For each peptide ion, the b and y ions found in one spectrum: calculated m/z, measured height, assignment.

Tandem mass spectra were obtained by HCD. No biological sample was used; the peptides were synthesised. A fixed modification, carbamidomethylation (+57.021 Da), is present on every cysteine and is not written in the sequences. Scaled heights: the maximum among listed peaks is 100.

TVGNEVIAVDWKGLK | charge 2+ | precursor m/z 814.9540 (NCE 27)
147.1128 19 y1
201.1234 26 b2
258.1448 6 b3
260.1969 4 y2
317.2183 16 y3
372.1878 11 b4
445.3133 7 y4
501.2303 20 b5
600.2988 19 b6
629.3637 5 y11^2
631.3926 26 y5
686.3852 11 y12^2
713.3828 8 b7
714.8959 72 y13^2
746.4196 32 y6
764.4301 5 y14^2
784.4199 3 b8
845.4880 34 y7
883.4883 6 b9
916.5251 87 y8
998.5153 4 b10
1029.6091 100 y9
1128.6776 47 y10
1257.7201 15 y11
1369.7111 3 b13
1371.7631 3 y12
1428.7845 36 y13
1482.7952 6 b14

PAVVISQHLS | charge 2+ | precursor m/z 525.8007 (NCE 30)
110.0706 16 immonium H
169.0972 100 b2
219.1339 5 y2
268.1656 74 b3
356.1928 24 y3
367.2340 34 b4
416.7374 47 b8^2
473.2794 12 b9^2
480.3181 8 b5
484.2514 4 y4
567.3501 2 b6
571.2834 25 y5
684.3675 32 y6
695.4086 5 b7
783.4359 32 y7
832.4676 5 b8
882.5043 25 y8
953.5414 13 y9

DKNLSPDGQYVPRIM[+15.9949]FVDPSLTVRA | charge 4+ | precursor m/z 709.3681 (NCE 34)
244.1292 16 b2
246.1561 3 y2
345.2245 8 y3
358.1721 11 b3
372.2242 54 y7^2
414.1983 3 b8^2
429.7376 4 y8^2
446.2722 36 y4
471.2562 22 b4
478.2276 6 b9^2
558.2882 24 b5
559.3562 22 y5
559.7593 6 b10^2
646.3882 31 y6
743.4410 100 y7
759.7280 3 y20^3
770.3679 5 b7
809.4427 41 y14^2
858.4680 22 y8
858.9769 11 y15^2
865.9302 5 b15^2
939.4644 4 b16^2
940.5085 17 y16^2
955.4479 13 b9
957.5364 3 y9
988.9986 2 b17^2
1046.5121 6 b18^2
1118.5112 5 b10

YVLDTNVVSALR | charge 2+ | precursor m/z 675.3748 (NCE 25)
175.1190 4 y1
263.1390 80 b2
288.2030 3 y2
359.2401 5 y3
376.2231 10 b3
430.2534 2 y8^2
446.2722 21 y4
491.2500 8 b4
544.3090 16 y10^2
545.3406 34 y5
592.2977 3 b5
593.8431 4 y11^2
644.4090 11 y6
706.3406 3 b6
758.4519 19 y7
805.4091 6 b7
859.4996 26 y8
904.4775 2 b8
974.5266 51 y9
1087.6106 100 y10
1186.6790 3 y11

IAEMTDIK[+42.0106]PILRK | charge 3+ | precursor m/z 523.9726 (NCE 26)
147.1128 5 y1
185.1284 26 b2
313.7210 4 y5^2
314.1711 5 b3
398.7738 4 y6^2
455.3158 6 y7^2
512.8293 4 y8^2
563.3531 17 y9^2
626.4348 36 y5
628.8734 26 y10^2
661.2861 2 b6
693.3947 95 y11^2
728.9133 100 y12^2
774.3702 2 b7
796.5403 11 y6
909.6244 5 y7
1024.6514 2 y8
1125.6990 4 y9

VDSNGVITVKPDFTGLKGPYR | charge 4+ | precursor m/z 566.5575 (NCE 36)
175.1190 11 y1
215.1026 39 b2
302.1347 3 b3
310.6794 6 y5^2
338.1823 1 y2
395.7321 4 y7^2
417.5558 1 y11^3
435.2350 10 y3
446.2560 5 y8^2
460.2541 3 y12^3
473.1991 7 b5
492.2565 58 y4
519.7902 14 y9^2
526.9595 6 y14^3
564.6542 9 y15^3
577.3036 6 y10^2
616.6841 3 y17^3
620.3515 29 y5
625.8300 74 y11^2
689.8775 52 y12^2
733.4355 6 y6
739.4117 9 y13^2
789.9355 22 y14^2
790.4570 42 y7
846.4776 24 y15^2
891.5047 14 y8
896.0118 2 y16^2
924.5225 5 y17^2
981.5440 1 y18^2
1038.5731 18 y9
1153.6000 7 y10
1250.6528 100 y11
1378.7478 9 y12
1477.8162 3 y13
1578.8639 1 y14

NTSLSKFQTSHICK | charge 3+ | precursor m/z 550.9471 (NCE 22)
147.1128 3 y1
216.0979 29 b2
303.1299 1 b3
307.1435 1 y2
510.7502 1 y8^2
557.2864 1 y4
574.7977 3 y9^2
618.3137 17 y10^2
644.3185 3 y5
674.8557 20 y11^2
718.3718 100 y12^2
745.3661 3 y6
752.8643 1 b13^2
768.8956 7 y13^2

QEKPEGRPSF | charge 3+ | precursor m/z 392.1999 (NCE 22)
166.0863 7 y1
253.1183 1 y2
350.1711 3 y3
386.2034 100 b3
395.1981 4 y7^2
459.2456 6 y8^2
506.2722 1 y4
523.7669 4 y9^2
563.2936 10 y5
692.3362 2 y6
789.3890 6 y7

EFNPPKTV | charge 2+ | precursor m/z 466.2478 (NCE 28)
118.0863 16 y1
219.1339 8 y2
271.1708 12 y5^2
277.1183 13 b2
347.2289 4 y3
391.1612 5 b3
444.2816 22 y4
541.3344 100 y5
655.3774 21 y6
814.4094 4 b7

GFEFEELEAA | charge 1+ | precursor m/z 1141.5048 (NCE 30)
205.0972 60 b2
334.1397 100 b3
481.2082 18 b4
610.2507 40 b5
739.2933 49 b6
852.3774 26 b7
981.4200 13 b8

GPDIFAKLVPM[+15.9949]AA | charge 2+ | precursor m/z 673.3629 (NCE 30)
155.0815 6 b2
161.0921 6 y2
270.1085 43 b3
308.1275 7 y3
383.1925 9 b4
405.1802 100 y4
504.2487 5 y5
519.8027 2 b10^2
530.2609 5 b5
593.3204 3 b11^2
601.2980 5 b6
617.3327 3 y6
628.8390 1 b12^2
729.3930 5 b7
745.4277 4 y7
816.4648 8 y8
842.4771 15 b8
941.5455 44 b9
963.5332 15 y9
1076.6173 2 y10
1185.6337 2 b11
1191.6442 2 y11

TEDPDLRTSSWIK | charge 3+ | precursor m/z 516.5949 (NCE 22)
147.1128 2 y1
231.0975 25 b2
346.1245 11 b3
495.7902 33 y8^2
553.3036 1 y9^2
558.2042 6 b5
601.8300 44 y10^2
659.3435 100 y11^2
723.8648 17 y12^2